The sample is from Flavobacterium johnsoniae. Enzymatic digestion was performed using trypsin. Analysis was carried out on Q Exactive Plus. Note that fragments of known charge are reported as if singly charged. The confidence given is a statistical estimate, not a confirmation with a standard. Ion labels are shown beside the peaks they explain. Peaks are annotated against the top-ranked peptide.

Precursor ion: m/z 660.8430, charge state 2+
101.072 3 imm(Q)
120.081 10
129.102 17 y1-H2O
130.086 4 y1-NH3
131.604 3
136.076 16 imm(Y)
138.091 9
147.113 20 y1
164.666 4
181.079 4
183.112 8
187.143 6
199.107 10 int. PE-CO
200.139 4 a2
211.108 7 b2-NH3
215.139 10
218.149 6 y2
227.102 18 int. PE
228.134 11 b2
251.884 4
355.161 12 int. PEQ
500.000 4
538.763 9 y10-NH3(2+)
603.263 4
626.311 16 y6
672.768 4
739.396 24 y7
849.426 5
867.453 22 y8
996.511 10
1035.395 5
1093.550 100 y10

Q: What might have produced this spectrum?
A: INPEQLSSYAAK (99%)

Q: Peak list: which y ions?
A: y1, y2, y6, y7, y8 and y10.